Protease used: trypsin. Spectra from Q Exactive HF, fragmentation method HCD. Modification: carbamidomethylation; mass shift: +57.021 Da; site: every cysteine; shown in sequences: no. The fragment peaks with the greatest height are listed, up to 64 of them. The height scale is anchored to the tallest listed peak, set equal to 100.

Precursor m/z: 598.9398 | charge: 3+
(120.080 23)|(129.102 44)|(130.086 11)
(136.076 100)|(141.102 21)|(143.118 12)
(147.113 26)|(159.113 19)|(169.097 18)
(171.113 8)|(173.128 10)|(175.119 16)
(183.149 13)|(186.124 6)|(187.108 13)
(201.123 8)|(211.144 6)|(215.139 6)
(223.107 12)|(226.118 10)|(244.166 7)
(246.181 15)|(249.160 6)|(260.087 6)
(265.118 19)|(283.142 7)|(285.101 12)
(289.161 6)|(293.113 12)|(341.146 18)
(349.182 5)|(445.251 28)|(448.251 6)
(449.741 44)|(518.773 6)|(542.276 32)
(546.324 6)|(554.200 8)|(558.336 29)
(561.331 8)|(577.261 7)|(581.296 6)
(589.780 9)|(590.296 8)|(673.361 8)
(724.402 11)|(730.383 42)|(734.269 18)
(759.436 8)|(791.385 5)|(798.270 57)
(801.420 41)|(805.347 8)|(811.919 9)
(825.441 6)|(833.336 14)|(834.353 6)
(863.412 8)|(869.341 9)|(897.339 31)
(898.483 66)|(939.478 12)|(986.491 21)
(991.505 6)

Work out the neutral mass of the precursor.
1793.798 Da, found by subtracting 1.00728 from the m/z and multiplying the difference by 3.

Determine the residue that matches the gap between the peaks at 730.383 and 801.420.
They sit 71.037 apart, and that matches alanine (A) (residue mass 71.037).

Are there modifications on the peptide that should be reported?
Yes. Modification list: oxidation on M2.

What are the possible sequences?
HM(ox)GPDEDVPAGDIGVGGR
Assignment confidence: high, 99%
Other contenders: n/a

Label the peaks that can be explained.
* 175.119 = y1
* 289.161 = y3
* 445.251 = y5
* 558.336 = y6
* 673.361 = y7
* 730.383 = y8
* 801.420 = y9
* 449.741 = y10++
* 285.101 = b2
* 554.200 = b5
* 798.270 = b7
* 897.339 = b8
* 734.269 = b7-CH4SO
* 833.336 = b8-CH4SO
* 869.341 = a8
* 226.118 = internal PAG
* 341.146 = internal PAGD

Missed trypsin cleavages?
No site was missed.

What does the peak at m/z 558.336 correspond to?
That peak, m/z 558.336, is y6: the last 6 residues (IGVGGR), charge 1+.

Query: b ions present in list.
b2, b5, b7 and b8.

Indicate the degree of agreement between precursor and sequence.
The theoretical m/z is 598.9407, which gives an error of -1.5 ppm.